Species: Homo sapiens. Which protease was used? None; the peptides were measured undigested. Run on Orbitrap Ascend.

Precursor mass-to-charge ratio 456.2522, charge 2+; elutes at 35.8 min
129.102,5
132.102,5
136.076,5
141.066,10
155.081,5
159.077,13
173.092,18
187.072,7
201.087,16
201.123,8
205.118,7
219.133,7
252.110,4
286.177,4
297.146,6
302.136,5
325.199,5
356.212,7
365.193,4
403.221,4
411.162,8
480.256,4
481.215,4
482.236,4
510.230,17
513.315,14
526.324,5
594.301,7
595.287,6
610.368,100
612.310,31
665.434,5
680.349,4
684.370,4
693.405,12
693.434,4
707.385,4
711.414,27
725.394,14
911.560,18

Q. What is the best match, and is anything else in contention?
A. AETPARPGL (99%)

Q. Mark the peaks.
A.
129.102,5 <?>
132.102,5 <y1>
136.076,5 <?>
141.066,10 <?>
155.081,5 <internal-PG>
159.077,13 <?>
173.092,18 <a2>
187.072,7 <?>
201.087,16 <b2>
201.123,8 <?>
205.118,7 <?>
219.133,7 <?>
252.110,4 <?>
286.177,4 <y3>
297.146,6 <?>
302.136,5 <b3>
325.199,5 <internal-PAR>
356.212,7 <y7²⁺>
365.193,4 <?>
403.221,4 <?>
411.162,8 <?>
480.256,4 <?>
481.215,4 <?>
482.236,4 <?>
510.230,17 <?>
513.315,14 <y5>
526.324,5 <?>
594.301,7 <?>
595.287,6 <?>
610.368,100 <y6>
612.310,31 <?>
665.434,5 <?>
680.349,4 <?>
684.370,4 <?>
693.405,12 <y7-H2O>
693.434,4 <?>
707.385,4 <?>
711.414,27 <y7>
725.394,14 <?>
911.560,18 <?>

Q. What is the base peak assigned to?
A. The ion y6 accounts for m/z 610.368: the last 6 residues (PARPGL), charge 1+.